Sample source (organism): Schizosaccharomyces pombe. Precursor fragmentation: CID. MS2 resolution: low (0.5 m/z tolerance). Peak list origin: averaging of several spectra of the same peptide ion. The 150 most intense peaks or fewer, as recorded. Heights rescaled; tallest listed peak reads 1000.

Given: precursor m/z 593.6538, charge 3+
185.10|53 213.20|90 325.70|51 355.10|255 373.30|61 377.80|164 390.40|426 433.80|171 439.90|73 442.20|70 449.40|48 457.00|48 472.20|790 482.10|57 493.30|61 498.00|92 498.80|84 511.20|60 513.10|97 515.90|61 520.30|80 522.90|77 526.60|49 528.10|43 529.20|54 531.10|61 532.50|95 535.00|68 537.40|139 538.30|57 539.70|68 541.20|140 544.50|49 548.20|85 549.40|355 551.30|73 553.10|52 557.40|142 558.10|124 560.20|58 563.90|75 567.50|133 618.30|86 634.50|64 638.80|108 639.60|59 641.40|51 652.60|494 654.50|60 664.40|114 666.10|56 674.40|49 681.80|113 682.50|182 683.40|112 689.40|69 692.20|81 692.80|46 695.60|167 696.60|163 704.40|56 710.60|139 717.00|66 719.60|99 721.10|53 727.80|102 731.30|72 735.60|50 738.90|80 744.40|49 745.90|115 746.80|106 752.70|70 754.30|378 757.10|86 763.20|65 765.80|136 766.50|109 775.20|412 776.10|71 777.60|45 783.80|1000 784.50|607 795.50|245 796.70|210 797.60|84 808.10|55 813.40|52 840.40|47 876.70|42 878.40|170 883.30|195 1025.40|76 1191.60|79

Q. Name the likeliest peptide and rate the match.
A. VILATALTLEC(cam)GFSQR, 0.99

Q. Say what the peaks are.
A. {"213.20": "b2", "373.30": "y3-NH3", "377.80": "y6++", "390.40": "y3", "520.30": "y4-NH3", "537.40": "y4", "538.30": "y4 isotope", "549.40": "y9++", "641.40": "y11++", "664.40": "b7-H2O", "682.50": "b7", "692.20": "y12++", "695.60": "b13++", "727.80": "y13++", "754.30": "y6", "775.20": "y14-H2O++", "783.80": "y14++ or b8", "883.30": "y7"}

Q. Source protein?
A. Cleavage factor two protein 2 (cft2, O74740), residues 316 to 331.

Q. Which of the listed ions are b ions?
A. b2, b7 and b13.

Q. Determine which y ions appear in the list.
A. y3, y4, y6, y7, y9, y11, y12 and y13.

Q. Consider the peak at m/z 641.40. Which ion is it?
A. What appears at m/z 641.40 is y11++, namely the last 11 residues (ALTLECGFSQR), charge 2+.